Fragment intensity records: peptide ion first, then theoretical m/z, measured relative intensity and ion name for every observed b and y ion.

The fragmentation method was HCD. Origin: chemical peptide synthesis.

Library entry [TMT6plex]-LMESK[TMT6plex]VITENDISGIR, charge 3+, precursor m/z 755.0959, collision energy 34
175.119 519 y1+
288.203 40 y2+
343.254 450 b1+
345.224 60 y3+
432.257 120 y4+
474.295 180 b2+
524.317 370 b5++
545.341 999 y5+
573.852 400 b6++
603.337 240 b3+
630.393 270 b7++
660.367 80 y6+
680.917 110 b8++
690.369 100 b4+
745.439 130 b9++
774.410 200 y7+
787.459 30 y12++
802.460 80 b10++
830.975 120 y13++
859.974 549 b11++
895.497 80 y14++
903.453 110 y8+
916.516 40 b12++
960.032 50 b13++
961.017 170 y15++
988.542 90 b14++
1004.501 300 y9+
1045.084 140 b15++
1117.585 270 y10+
1146.696 20 b6+
1216.653 150 y11+
1259.780 20 b7+

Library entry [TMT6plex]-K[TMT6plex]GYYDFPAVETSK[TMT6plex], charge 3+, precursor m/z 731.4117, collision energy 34
294.218 10 b1++
322.728 20 b2++
376.276 80 y1+
404.260 40 b3++
463.308 120 y2+
480.782 50 y7++
485.792 30 b4++
543.305 999 b5++
564.355 210 y3+
587.428 20 b1+
616.839 320 b6++
665.366 150 b7++
693.398 240 y4+
700.884 280 b8++
750.419 70 b9++
792.466 120 y5+
807.513 20 b3+
814.940 50 b10++
863.504 70 y6+
960.556 140 y7+
970.576 10 b4+
1085.603 120 b5+
1107.625 50 y8+
1232.672 50 b6+

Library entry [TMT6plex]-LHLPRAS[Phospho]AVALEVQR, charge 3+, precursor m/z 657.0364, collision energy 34
175.119 999 y1+
240.660 30 b2++
297.202 50 b3++
303.178 110 y2+
343.254 629 b1+
402.246 599 y3+
423.779 609 b5++
459.298 260 b6++
480.313 340 b2+
531.289 150 y4+
542.797 40 b7++
578.315 50 b8++
593.397 470 b3+
627.850 519 b9++
644.373 320 y5+
663.368 370 b10++
688.856 120 y12++
715.410 629 y6+
719.910 140 b11++
745.398 40 y13++
784.432 300 b12++
813.927 160 y14++
814.478 320 y7+
833.966 70 b13++
885.515 490 y8+

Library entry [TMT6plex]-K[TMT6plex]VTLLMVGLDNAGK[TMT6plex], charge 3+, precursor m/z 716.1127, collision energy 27
294.218 10 b1++
309.692 20 y4++
343.752 30 b2++
367.206 20 y5++
376.276 100 y1+
394.276 70 b3++
423.748 30 y6++
433.297 529 y2+
450.818 150 b4++
452.258 50 y7++
501.793 90 y8++
504.334 180 y3+
507.360 430 b5++
567.313 30 y9++
572.880 859 b6++
618.377 290 y4+
622.414 999 b7++
623.855 20 y10++
650.925 709 b8++
707.467 330 b9++
733.404 330 y5+
764.980 380 b10++
822.002 150 b11++
846.488 80 y6+
857.521 170 b12++
886.031 30 b13++
900.628 20 b4+
903.510 260 y7+
1002.578 70 y8+
1013.712 30 b5+
1133.619 40 y9+
1144.753 30 b6+
1300.843 10 b8+

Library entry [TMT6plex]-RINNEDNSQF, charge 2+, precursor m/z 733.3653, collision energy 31
166.086 60 y1+
294.145 70 y2+
381.177 20 y3+
386.271 70 b1+
428.746 90 b5++
486.259 999 b6++
499.355 20 b2+
543.281 270 b7++
586.797 370 b8++
613.398 60 b3+
650.826 709 b9++
727.441 40 b4+
856.484 70 b5+
971.511 260 b6+
1085.554 160 b7+
1172.586 150 b8+
1300.644 30 b9+

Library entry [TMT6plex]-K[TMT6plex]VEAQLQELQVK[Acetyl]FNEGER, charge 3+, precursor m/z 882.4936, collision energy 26
175.119 100 y1+
304.162 20 y2+
343.752 20 b2++
361.183 190 y3+
408.273 140 b3++
443.792 60 b4++
461.225 40 y7++
490.226 70 y4+
507.821 340 b5++
510.759 50 y8++
564.363 460 b6++
574.788 50 y9++
587.428 30 b1+
604.269 160 y5+
628.392 609 b7++
631.330 50 y10++
686.497 10 b2+
692.914 999 b8++
749.456 759 b9++
751.337 390 y6+
759.881 20 y12++
813.485 819 b10++
815.539 20 b3+
863.019 539 b11++
886.576 30 b4+
921.442 450 y7+
948.072 270 b12++
1014.635 50 b5+
1020.511 300 y8+
1078.628 20 b14++
1127.719 40 b6+
1143.149 60 b15++
1148.569 230 y9+
1236.181 40 b17++
1255.777 30 b7+
1261.654 100 y10+
1384.820 30 b8+
1390.696 80 y11+
1497.904 20 b9+
1518.755 40 y12+
1631.839 20 y13+

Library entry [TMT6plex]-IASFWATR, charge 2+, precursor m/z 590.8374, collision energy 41
175.119 999 y1+
276.167 130 y2+
343.254 480 b1+
347.204 130 y3+
414.291 370 b2+
501.323 819 b3+
533.283 130 y4+
648.392 949 b4+
680.352 90 y5+
767.383 160 y6+
834.471 280 b5+
838.421 460 y7+
905.508 150 b6+

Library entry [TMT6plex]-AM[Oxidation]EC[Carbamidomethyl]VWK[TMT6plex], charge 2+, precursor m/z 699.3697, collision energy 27
301.207 649 b1+
376.276 879 y1+
448.243 90 b2+
562.355 999 y2+
577.285 100 b3+
661.423 300 y3+
737.316 160 b4+
821.454 410 y4+
836.384 180 b5+
950.497 360 y5+
1022.464 80 b6+
1097.532 40 y6+

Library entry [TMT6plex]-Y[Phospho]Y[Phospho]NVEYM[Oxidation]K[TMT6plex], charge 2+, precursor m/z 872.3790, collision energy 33
376.276 999 y1+
473.200 440 b1+
523.311 240 y2+
686.374 410 y3+
716.230 170 b2+
815.417 320 y4+
830.272 430 b3+
914.485 120 y5+
929.341 430 b4+
1028.528 40 y6+
1058.383 709 b5+
1221.447 320 b6+
1271.558 70 y7+
1368.482 100 b7+

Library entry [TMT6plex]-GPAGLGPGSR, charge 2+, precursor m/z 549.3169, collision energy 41
175.119 579 y1+
262.151 50 y2+
287.192 509 b1+
319.172 20 y3+
384.244 40 b2+
406.225 20 y9++
416.225 220 y4+
455.282 220 b3+
473.247 240 y5+
512.303 939 b4+
586.331 80 y6+
625.387 569 b5+
643.352 220 y7+
682.409 999 b6+
714.389 130 y8+
779.461 20 b7+
811.442 470 y9+
836.483 120 b8+

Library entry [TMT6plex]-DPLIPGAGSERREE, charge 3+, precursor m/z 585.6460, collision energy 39
148.060 10 y1+
295.156 180 y4++
345.197 679 b1+
403.194 10 y6++
431.704 20 y7++
433.204 50 y3+
442.250 360 b2+
467.223 30 y8++
495.734 20 y9++
544.260 370 y10++
555.334 999 b3+
589.305 50 y4+
600.802 70 y11++
657.344 20 y12++
668.418 280 b4+
705.870 569 y13++
822.492 10 b6+
862.401 20 y7+
933.438 10 y8+
990.460 20 y9+
1087.513 180 y10+

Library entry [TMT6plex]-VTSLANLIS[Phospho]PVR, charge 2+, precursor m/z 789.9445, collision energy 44
175.119 999 y1+
329.239 529 b1+
371.240 629 y3+
430.286 310 b2+
517.318 470 b3+
630.402 450 b4+
701.440 480 b5+
815.482 679 b6+
928.567 100 b7+

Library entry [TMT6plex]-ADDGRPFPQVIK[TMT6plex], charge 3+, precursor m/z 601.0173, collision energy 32
301.207 60 b1+
372.696 300 b5++
376.276 200 y1+
407.273 210 y5++
416.234 230 b2+
489.360 220 y2+
494.756 50 b7++
529.334 20 y7++
531.261 679 b3+
588.283 50 b4+
588.428 180 y3+
607.312 70 b9++
635.895 999 y9++
656.846 70 b10++
693.409 270 y10++
713.388 80 b11++
716.487 70 y4+
744.384 30 b5+
750.922 100 y11++
813.540 260 y5+
1057.661 130 y7+

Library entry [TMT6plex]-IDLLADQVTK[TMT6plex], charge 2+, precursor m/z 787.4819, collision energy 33
343.254 360 b1+
376.276 420 y1+
458.281 999 b2+
477.323 450 y2+
571.365 420 b3+
576.392 170 y3+
684.449 440 b4+
704.450 639 y4+
755.486 240 b5+
819.477 280 y5+
870.513 539 b6+
890.514 340 y6+
998.572 130 b7+
1003.599 170 y7+
1097.640 120 b8+
1116.683 190 y8+
1198.688 40 b9+
1231.710 140 y9+